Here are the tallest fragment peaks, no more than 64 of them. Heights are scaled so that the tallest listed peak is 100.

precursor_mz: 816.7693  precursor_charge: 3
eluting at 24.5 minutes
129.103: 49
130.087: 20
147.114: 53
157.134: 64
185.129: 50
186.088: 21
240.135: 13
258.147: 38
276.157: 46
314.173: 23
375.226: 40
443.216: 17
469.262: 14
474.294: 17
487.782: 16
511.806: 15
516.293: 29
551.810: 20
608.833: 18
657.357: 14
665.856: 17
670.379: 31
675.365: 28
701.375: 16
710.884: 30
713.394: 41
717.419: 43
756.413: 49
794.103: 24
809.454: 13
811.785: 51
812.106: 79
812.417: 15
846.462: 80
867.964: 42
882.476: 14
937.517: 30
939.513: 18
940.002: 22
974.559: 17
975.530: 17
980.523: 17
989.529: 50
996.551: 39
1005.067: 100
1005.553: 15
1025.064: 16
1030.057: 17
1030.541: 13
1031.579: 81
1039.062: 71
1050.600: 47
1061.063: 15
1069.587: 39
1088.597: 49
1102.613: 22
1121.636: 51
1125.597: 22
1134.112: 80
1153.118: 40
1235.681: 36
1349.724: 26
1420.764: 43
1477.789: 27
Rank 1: ANAESVINSSGLYTVSNGKVNPVK [60%]
Fragment matches: {"y1 +K": 147.11, "y17^2": 882.48, "b2 +AN": 186.09, "y1-H2O": 129.10, "y1-NH3": 130.09}

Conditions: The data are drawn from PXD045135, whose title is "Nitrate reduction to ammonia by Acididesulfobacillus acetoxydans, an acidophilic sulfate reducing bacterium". The sample originates from Acididesulfobacillus acetoxydans. Conditions of this sample: strain: DSM 29876; material: cells; medium: anoxic basal medium with glycerol and yeast extract; time: mid-exponential phase; treatment: nitrate as electron acceptor (20 mM nitrate). The proteins underwent trypsin digestion. Mass spectrometer: Orbitrap Exploris 480. Fragmentation method: HCD.